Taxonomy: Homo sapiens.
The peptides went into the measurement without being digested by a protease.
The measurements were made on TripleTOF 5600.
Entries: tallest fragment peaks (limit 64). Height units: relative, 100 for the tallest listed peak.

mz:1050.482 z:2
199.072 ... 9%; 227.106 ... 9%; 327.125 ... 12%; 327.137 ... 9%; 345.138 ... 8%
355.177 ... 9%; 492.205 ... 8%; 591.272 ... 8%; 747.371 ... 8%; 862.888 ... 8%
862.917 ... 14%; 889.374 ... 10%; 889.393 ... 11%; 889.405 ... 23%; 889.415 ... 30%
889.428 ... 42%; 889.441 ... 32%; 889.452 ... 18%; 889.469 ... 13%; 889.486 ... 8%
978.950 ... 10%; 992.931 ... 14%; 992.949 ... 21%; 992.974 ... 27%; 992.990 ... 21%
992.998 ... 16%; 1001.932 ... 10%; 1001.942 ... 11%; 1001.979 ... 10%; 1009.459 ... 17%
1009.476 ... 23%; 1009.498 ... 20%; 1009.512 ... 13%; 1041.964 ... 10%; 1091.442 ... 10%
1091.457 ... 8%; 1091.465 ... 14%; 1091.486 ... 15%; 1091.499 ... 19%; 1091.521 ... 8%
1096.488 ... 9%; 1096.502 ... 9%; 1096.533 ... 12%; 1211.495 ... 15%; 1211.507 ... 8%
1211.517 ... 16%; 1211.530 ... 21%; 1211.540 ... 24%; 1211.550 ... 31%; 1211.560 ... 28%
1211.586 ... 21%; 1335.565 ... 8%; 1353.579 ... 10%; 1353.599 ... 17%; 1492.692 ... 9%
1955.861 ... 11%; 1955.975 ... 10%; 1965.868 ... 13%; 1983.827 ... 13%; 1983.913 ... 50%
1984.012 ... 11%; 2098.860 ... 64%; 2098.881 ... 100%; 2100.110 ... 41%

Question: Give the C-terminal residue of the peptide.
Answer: That is proline (P).

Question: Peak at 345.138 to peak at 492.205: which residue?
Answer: The separation is 147.067, consistent with phenylalanine (F) at residue mass 147.068.

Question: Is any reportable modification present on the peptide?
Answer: Nope.

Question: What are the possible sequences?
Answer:
- DTQFVRFDSDAASQRMEP [0.99]

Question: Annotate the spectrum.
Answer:
m/z 199.072: b2-H2O
m/z 227.106: y2-H2O
m/z 327.125: b3-H2O
m/z 345.138: b3
m/z 492.205: b4
m/z 591.272: b5
m/z 747.371: b6
m/z 862.917: b15^2+
m/z 889.415: y8
m/z 992.949: b17^2+
m/z 992.974: y17^2+
m/z 1009.476: b8
m/z 1041.964: precursor-NH3^2+
m/z 1091.486: y10
m/z 1096.502: b9
m/z 1211.530: b10
m/z 1335.565: b12-H2O
m/z 1353.579: y12
m/z 1353.599: b12
m/z 1492.692: y13-NH3

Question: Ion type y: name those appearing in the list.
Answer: y8, y10, y12 and y17.

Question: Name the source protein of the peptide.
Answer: HLA class I histocompatibility antigen, A alpha chain (HLA-A, P04439), residues 54 to 71.